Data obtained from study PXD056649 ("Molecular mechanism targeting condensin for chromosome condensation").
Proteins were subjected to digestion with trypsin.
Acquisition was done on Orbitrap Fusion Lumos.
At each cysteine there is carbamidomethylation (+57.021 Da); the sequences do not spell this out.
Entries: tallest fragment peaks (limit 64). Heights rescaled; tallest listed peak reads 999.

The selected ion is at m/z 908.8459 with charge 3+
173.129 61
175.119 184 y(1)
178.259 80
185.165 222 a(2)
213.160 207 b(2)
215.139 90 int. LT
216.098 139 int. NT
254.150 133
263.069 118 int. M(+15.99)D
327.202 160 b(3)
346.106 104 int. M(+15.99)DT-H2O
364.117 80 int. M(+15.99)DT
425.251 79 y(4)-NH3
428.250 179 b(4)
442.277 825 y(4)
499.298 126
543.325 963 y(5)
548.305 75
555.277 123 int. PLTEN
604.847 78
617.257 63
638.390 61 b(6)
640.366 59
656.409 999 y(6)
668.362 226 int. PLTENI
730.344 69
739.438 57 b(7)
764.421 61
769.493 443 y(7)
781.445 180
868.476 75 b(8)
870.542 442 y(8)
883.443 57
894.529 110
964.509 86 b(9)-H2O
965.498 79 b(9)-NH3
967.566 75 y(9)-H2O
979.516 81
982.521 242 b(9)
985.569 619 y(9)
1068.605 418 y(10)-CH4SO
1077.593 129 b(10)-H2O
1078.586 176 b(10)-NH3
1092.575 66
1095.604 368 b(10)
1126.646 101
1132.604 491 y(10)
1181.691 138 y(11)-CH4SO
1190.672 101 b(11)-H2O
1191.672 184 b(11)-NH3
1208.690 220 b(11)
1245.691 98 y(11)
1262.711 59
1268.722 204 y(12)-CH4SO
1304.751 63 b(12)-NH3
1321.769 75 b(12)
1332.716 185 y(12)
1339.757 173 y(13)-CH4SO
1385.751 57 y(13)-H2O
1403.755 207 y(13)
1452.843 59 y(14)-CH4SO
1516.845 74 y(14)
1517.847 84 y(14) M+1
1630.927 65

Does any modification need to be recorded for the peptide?
Yes, it bears oxidation on M16.

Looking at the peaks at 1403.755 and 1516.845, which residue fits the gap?
They sit 113.090 apart, and that matches leucine or isoleucine (L/I) (residue mass 113.084).

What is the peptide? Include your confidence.
LVNTPLTENILIASLM(+15.99)DTLITPAVR
Confidence in the match: 99%
Runners-up: none close

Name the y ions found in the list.
y1, y4, y5, y6, y7, y8, y9, y10, y11, y12, y13 and y14.

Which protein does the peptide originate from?
Condensin complex subunit 3 (YCG1, Q06680), residues 588 to 612.

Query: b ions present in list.
b2, b3, b4, b6, b7, b8, b9, b10, b11 and b12.

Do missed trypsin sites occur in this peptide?
Count: 0.